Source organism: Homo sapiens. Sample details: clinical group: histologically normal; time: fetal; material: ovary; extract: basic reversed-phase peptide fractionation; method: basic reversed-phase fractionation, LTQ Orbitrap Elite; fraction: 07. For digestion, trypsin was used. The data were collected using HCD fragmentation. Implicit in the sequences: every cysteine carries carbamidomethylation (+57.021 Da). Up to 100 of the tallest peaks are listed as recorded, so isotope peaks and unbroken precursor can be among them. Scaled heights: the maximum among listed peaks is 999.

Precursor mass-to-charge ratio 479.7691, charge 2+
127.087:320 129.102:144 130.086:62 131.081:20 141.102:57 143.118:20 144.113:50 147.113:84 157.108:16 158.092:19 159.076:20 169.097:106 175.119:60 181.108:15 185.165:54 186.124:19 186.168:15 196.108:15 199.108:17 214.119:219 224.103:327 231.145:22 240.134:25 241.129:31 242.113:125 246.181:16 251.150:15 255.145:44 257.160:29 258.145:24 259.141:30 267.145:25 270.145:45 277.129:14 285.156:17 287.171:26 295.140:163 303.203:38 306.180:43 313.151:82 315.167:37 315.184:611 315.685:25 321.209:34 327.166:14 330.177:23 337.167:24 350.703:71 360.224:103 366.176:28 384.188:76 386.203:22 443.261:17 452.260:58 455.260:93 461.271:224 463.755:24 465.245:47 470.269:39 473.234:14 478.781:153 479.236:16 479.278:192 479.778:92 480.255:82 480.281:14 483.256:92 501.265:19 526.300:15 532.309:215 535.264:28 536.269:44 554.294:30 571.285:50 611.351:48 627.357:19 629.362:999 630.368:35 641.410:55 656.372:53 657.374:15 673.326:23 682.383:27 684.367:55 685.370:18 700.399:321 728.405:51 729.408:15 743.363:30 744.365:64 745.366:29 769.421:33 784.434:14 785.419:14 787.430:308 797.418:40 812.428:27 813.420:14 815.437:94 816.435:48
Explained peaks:
| m/z | ion |
|---|---|
| 129.102 | y1-H2O |
| 130.086 | y1-NH3 |
| 131.081 | internal SA-CO |
| 141.102 | internal AP-CO |
| 144.113 | a1 |
| 147.113 | y1 |
| 159.076 | internal SA |
| 169.097 | internal AP |
| 214.119 | internal GGV |
| 231.145 | a2 |
| 240.134 | internal APA |
| 241.129 | b2-H2O |
| 242.113 | b2-NH3 |
| 246.181 | y2 |
| 258.145 | y6-NH3(2+) |
| 259.141 | b2 |
| 270.145 | internal PAT |
| 303.203 | y3 |
| 306.180 | y7-H2O(2+) |
| 313.151 | b3-NH3 |
| 315.167 | internal TGGV |
| 315.184 | y7(2+) |
| 315.685 | y7(2+) iso1 |
| 327.166 | internal SAPA |
| 330.177 | b3 |
| 350.703 | y8(2+) |
| 360.224 | y4 |
| 384.188 | internal PATGG |
| 443.261 | y5-H2O |
| 461.271 | y5 |
| 483.256 | internal PATGGV |
| 532.309 | y6 |
| 611.351 | y7-H2O |
| 629.362 | y7 |
| 630.368 | y7 iso1 |
| 682.383 | y8-H2O |
| 700.399 | y8 |
| 769.421 | y9-H2O |
| 784.434 | a9 |
| 787.430 | y9 |
| 812.428 | b9 |
Candidates, best first:
1) [+43.0058]-KSAPATGGVK 0.95
PTMs: carbamylation on the N-terminus
Molecular formula: C40H71N13O14
Monoisotopic mass: 957.5243 Da
Mass error: -0.7 ppm
Matched intensity: 60%
Backbone bonds with an ion: 9 of 9